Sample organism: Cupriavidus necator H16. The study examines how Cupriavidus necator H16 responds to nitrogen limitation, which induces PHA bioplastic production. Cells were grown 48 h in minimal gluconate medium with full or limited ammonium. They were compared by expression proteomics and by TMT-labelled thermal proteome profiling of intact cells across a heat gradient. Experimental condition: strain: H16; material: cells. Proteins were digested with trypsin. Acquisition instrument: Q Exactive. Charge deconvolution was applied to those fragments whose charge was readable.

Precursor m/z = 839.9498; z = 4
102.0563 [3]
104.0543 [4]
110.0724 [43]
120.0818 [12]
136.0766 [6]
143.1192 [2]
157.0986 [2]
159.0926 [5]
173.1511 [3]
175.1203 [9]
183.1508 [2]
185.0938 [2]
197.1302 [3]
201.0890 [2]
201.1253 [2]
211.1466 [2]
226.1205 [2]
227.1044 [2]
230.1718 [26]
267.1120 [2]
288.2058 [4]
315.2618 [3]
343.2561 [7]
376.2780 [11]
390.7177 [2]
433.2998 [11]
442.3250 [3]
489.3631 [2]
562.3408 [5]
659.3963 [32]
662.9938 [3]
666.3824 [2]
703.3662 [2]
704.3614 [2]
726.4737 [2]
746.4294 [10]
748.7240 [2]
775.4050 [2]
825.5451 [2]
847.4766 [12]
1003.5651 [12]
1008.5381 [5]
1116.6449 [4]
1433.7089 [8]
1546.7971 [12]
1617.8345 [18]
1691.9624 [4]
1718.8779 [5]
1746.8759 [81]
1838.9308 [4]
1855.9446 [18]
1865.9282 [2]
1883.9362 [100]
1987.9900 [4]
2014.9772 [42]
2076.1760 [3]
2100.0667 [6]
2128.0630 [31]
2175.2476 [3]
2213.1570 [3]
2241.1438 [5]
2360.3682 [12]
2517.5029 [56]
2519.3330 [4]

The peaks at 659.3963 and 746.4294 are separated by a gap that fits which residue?
The residue matching the gap of 87.0331 is serine (S), residue mass 87.0320.

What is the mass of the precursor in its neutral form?
That works out to 3355.770 Da: (m/z − 1.00728) × 4.

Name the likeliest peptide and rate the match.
{"[+229.1629]-IASTMGRDEGWLAEHMLILGVTSPEGK[+229.1629]": "firm"}

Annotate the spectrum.
102.06 -> E immonium; 104.05 -> M immonium; 110.07 -> H immonium; 157.10 -> internal GV; 159.09 -> W immonium; 185.09 -> internal SP; 201.09 -> internal AE; 201.13 -> internal VT; 227.10 -> internal PE; 230.17 -> whole tag; 267.11 -> internal EH; 315.26 -> a1; 343.26 -> b1; 376.28 -> y1; 433.30 -> y2; 562.34 -> y3; 659.40 -> y4; 746.43 -> y5; 847.48 -> y6; 1003.57 -> y8; 1116.64 -> y9; 1433.71 -> b11; 1546.80 -> b12; 1617.83 -> b13; 1718.88 -> a14; 1746.88 -> b14; 1855.94 -> a15; 1865.93 -> b15-H2O; 1883.94 -> b15; 2014.98 -> b16; 2100.07 -> a17; 2128.06 -> b17; 2213.16 -> a18; 2241.14 -> b18

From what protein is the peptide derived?
Phosphoenolpyruvate carboxykinase [GTP] (pepck, Q0K5F4), residues 239 to 265.

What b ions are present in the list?
b1, b11, b12, b13, b14, b15, b16, b17 and b18.

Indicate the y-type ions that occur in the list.
y1, y2, y3, y4, y5, y6, y8 and y9.

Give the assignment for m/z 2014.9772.
m/z: 2014.9772 | Ion: b16 | Description: the first 16 residues (IASTMGRDEGWLAEHM), charge 1+